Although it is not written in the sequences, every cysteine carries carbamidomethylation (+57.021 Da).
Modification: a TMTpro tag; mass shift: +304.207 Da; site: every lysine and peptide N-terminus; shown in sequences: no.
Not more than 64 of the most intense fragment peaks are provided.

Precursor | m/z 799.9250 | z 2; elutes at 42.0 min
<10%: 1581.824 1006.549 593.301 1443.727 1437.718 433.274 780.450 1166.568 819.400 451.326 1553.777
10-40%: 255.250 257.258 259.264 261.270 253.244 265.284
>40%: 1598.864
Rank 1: QCPEGGNTK (90%)
Modified residues: only the fixed ones; Molecular formula: C54[13C]14H113N15[15N]4O22S; Theoretical neutral mass: 1597.8379 Da; Matched intensity: 5%; Backbone bonds with an ion: 4 of 8; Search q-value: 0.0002; Measured neutral mass: 1597.835 Da
Marked peaks: b1 at 433.274, y1 at 451.326, b2 at 593.301, y5 at 780.450, b4 at 819.400, y7 at 1006.549, y8 at 1166.568

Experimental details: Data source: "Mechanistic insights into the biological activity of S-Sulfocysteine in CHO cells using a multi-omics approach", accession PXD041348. Derived from Cricetulus griseus. Sample details: run type: fraction series; strain: CHO-K1 GS; material: cells; extract: tryptic peptides, high pH reversed-phase fraction; fraction: fraction 2. Proteins were digested with trypsin. These spectra were measured on timsTOF Pro.